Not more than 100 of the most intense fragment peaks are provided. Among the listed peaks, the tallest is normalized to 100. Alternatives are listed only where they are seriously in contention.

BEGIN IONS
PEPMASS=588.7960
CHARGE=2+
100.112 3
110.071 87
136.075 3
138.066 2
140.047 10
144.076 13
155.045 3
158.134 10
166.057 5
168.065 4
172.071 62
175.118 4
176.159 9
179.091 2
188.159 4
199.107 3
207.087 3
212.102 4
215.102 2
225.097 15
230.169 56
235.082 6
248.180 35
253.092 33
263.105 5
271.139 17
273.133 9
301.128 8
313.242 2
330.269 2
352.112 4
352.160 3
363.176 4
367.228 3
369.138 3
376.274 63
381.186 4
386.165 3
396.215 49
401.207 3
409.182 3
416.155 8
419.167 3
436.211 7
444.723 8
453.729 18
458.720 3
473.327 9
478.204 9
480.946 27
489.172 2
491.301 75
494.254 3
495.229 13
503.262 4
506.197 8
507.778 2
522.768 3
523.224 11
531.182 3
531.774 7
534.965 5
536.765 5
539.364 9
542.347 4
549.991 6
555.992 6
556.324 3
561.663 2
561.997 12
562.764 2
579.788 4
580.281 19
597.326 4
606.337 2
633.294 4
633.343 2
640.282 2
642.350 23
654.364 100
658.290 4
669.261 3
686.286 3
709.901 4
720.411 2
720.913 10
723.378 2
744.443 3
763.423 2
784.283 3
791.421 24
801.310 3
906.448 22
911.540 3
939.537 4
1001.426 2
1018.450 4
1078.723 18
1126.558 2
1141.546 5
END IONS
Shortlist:
1. NGVDHYDK[TMT6plex] 99%
Mods: a TMT 6/10/11-plex tag on K8 | Chemical formula: C48[13C]4H78N13[15N]O17 | Monoisotopic mass: 1175.5774 Da | Explained intensity: 69% | Cleavages seen: 7 of 7 | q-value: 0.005 | Observed mass: 1175.577 Da
Peak assignments:
376.274 → y(1)
491.301 → y(2)
654.364 → y(3)
791.421 → y(4)
396.215 → y(4)^2
906.448 → y(5)
453.729 → y(5)^2
503.262 → y(6)^2
531.774 → y(7)^2
172.071 → b(2)
271.139 → b(3)
386.165 → b(4)
523.224 → b(5)
686.286 → b(6)
801.310 → b(7)
444.723 → y(5)-H2O^2
494.254 → y(6)-H2O^2
522.768 → y(7)-H2O^2
155.045 → b(2)-NH3
369.138 → b(4)-NH3
506.197 → b(5)-NH3
669.261 → b(6)-NH3
784.283 → b(7)-NH3
144.076 → a(2)
495.229 → a(5)
658.290 → a(6)
579.788 → prec-H2O^2
580.281 → prec-NH3^2
215.102 → int(VD)
225.097 → int(DH-CO)
253.092 → int(DH)
273.133 → int(HY-CO)
301.128 → int(HY)
352.160 → int(VDH)
409.182 → int(GVDH)
416.155 → int(DHY)
531.182 → int(DHYD)
110.071 → imm. H
136.075 → imm. Y
230.169 → intact tag

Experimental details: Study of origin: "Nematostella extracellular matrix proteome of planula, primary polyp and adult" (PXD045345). Material from Nematostella vectensis was analysed. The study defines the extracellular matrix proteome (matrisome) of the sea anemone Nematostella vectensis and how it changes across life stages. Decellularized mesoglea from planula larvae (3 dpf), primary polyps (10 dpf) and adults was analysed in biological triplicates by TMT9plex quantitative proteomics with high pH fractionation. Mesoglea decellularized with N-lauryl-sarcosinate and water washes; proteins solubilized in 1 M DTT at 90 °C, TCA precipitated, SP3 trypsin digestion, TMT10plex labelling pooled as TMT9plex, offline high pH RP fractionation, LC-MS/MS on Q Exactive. The sample: material: decellularized mesoglea (extracellular matrix). The proteins underwent trypsin digestion. Instrument = Q Exactive.